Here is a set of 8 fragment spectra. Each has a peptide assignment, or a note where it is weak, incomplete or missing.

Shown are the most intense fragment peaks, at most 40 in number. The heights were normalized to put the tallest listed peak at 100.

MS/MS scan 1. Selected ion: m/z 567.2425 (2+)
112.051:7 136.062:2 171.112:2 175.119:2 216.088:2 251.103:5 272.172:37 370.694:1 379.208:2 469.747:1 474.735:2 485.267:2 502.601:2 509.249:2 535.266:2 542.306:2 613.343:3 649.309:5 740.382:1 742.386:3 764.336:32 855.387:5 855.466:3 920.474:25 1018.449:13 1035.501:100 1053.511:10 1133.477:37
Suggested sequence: DYPRYS[Phospho]PR (confidence 99%)
Calculated mass: 1132.4703 Da
Fragment assignments: 175.12: y(1), 251.10: a(2), 272.17: y(2), 379.21: y(6)-98^2+, 764.34: b(6)-98, 855.39: y(6), 920.47: y(7)-98, 1018.45: y(7), 1133.48: precursor

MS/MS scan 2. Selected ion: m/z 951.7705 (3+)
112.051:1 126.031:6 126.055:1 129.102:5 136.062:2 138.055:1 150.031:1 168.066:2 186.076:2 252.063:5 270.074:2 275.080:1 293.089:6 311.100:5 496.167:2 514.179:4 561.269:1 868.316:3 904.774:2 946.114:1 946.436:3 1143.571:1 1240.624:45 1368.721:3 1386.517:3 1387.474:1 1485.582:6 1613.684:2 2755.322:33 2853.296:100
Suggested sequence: RTS[Phospho]QDAETTSNDVKPPSTPVTPDMAK (confidence 40%); RT[Phospho]SQDAETTSNDVKPPSTPVTPDMAK (confidence 15%)
The doubt is over which residue is modified.
Fragment assignments (top candidate): 129.10: y(1)-18, 561.27: y(5), 868.32: b(7), 1143.57: y(11), 1240.62: y(12), 1368.72: y(13), 1386.52: b(12), 1485.58: b(13), 1613.68: b(14), 2853.30: precursor

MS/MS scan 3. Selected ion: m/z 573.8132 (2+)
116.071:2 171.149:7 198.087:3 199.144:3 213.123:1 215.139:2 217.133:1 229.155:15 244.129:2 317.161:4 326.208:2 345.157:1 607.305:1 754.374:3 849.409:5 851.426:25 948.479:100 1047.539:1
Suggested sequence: VVPGAMTASSVK (confidence 90%)
Calculated mass: 1145.6114 Da
Fragment assignments: 171.15: a(2), 199.14: b(2), 229.16: y(2)-17, 851.43: y(9), 948.48: y(10), 1047.54: y(11)

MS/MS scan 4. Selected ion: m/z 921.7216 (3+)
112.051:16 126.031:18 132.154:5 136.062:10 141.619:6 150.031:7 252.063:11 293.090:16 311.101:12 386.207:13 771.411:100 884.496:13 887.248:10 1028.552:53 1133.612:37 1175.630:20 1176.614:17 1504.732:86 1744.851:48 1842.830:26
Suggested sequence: QGS[Phospho]RNS[Phospho]NPEDNTQFGSLPLQNSGR (confidence 45%); QGSRNS[Phospho]NPEDNT[Phospho]QFGSLPLQNSGR (confidence 5%); QGS[Phospho]RNSNPEDNT[Phospho]QFGSLPLQNSGR (confidence 5%)
The doubt is over which residue is modified.
Fragment assignments (top candidate): 386.21: y(7)^2+, 771.41: y(7), 884.50: y(8), 887.25: b(7)-17, 1028.55: y(10), 1175.63: y(11), 1744.85: y(16)-18

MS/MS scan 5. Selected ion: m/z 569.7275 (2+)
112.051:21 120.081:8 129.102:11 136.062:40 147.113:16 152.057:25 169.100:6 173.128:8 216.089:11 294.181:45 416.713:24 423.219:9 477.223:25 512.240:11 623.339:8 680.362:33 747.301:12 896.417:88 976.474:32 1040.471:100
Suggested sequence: SGS[Phospho]M[Oxidation]GSLEFK (confidence 90%); S[Phospho]GSM[Oxidation]GSLEFK (confidence 5%)
The doubt is over which residue is modified.
Calculated mass: 1137.4413 Da | Source protein: Rap-GAP domain-containing protein (A0A913YFM2) | Residues: 1517-1526
Fragment assignments (top candidate): 120.08: immonium F, 129.10: y(1)-18, 147.11: y(1), 294.18: y(2), 423.22: y(3), 477.22: y(9)-98^2+, 623.34: y(5), 680.36: y(6), 747.30: b(8)-98, 896.42: y(8)-98

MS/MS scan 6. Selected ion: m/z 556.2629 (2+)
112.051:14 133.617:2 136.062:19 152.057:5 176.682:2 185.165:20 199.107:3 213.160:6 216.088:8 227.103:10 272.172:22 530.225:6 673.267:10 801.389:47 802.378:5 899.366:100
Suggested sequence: VLPEAYS[Phospho]PR (confidence 90%)
Calculated mass: 1110.5111 Da
Fragment assignments: 185.17: a(2), 199.11: int(PE-28), 213.16: b(2), 227.10: int(PE), 272.17: y(2), 673.27: y(5), 801.39: y(7)-98, 899.37: y(7)

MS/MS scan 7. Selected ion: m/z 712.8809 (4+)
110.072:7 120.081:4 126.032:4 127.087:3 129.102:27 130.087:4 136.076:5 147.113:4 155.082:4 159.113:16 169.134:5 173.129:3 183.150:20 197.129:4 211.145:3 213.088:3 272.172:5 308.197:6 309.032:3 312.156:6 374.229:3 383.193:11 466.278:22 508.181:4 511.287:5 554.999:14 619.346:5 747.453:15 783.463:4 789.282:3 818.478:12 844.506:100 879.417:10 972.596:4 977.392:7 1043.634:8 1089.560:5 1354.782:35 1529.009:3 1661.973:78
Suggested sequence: KS[Phospho]PDPDSLGPLPPLPVDAKPPALPPPR (confidence 90%)
Calculated mass: 2847.4936 Da
Fragment assignments: 127.09: int(GP-28), 155.08: int(GP), 169.13: int(PV-28), 183.15: int(PL-28), 197.13: int(PV), 211.15: int(PL), 213.09: int(PD), 272.17: y(2), 308.20: int(PLP), 312.16: int(PVD), 374.23: y(7)^2+, 383.19: int(PVDA), 466.28: y(4), 508.18: b(4), 511.29: int(PVDAK), 619.35: int(PPLPVD), 747.45: y(7), 789.28: b(7)-18, 844.51: y(8), 879.42: b(9)-98, 972.60: y(9), 977.39: b(9), 1043.63: y(10), 1089.56: b(11)-98, 1354.78: y(13), 1661.97: y(16)

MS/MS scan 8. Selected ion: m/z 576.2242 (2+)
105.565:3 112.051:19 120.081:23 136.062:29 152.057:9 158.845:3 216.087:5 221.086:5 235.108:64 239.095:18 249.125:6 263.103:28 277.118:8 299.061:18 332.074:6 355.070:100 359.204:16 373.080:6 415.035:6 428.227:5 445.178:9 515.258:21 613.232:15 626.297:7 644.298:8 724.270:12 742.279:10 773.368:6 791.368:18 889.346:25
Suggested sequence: DFFESS[Phospho]PSR (confidence 95%)
Calculated mass: 1150.4332 Da
Fragment assignments: 120.08: immonium F, 235.11: a(2), 249.13: int(FE-28), 263.10: b(2), 277.12: int(FE), 359.20: y(3), 428.23: y(4)-98, 445.18: y(7)^2+, 515.26: y(5)-98, 613.23: y(5), 644.30: y(6)-98, 724.27: y(6)-18, 742.28: y(6), 791.37: y(7)-98, 889.35: y(7)

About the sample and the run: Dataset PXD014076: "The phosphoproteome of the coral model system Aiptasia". Material from Exaiptasia diaphana was analysed. The digesting enzyme was trypsin. Where isotope peaks gave a fragment's charge, it was converted to its singly charged m/z.